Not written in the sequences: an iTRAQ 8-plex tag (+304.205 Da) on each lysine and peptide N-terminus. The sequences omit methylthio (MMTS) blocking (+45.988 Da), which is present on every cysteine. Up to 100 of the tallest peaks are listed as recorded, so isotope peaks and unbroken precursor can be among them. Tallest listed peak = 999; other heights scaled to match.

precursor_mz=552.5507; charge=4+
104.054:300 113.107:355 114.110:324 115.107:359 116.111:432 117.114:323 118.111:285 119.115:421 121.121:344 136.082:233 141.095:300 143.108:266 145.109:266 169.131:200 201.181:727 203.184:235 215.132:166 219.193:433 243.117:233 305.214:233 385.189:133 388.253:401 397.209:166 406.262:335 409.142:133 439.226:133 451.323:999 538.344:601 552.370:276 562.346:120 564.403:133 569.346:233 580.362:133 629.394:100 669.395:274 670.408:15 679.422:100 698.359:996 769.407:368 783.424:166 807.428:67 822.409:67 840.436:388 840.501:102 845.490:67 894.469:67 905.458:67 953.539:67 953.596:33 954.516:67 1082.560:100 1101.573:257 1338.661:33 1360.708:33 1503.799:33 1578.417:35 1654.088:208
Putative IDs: {"TYEAALETIQNMSK": "high, 99%"}
Chemical formula: C82[13C]14H159N23[15N]2O31S
Calculated monoisotopic mass: 2206.1765 Da
Mass error: -1.3 ppm
Share of listed intensity explained: 55%
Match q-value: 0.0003
Protein: 26S proteasome non-ATPase regulatory subunit 11 (PSMD11, O00231)
Organism: Homo sapiens
Residues whose order the peaks leave open: Y2-E3, T8-Q10
Peak labels: 104.054 M immonium; 113.107 reporter ion; 114.110 reporter ion; 115.107 reporter ion; 116.111 reporter ion; 117.114 reporter ion; 118.111 reporter ion; 119.115 reporter ion; 121.121 reporter ion; 305.214 cleaved tag; 406.262 b(1); 451.323 y(1); 538.344 y(2); 669.395 y(3); 698.359 b(3); 769.407 b(4); 783.424 y(4); 840.436 b(5); 894.469 y(5)-NH3; 953.539 b(6); 1082.560 b(7)

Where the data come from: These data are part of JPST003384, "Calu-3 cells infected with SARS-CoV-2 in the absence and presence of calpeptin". Species of origin: Homo sapiens. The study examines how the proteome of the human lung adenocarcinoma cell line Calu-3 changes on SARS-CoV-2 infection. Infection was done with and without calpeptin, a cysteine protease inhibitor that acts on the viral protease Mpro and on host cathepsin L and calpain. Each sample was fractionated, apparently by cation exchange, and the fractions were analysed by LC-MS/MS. Digestion enzyme: trypsin. Acquisition was done on TripleTOF 5600.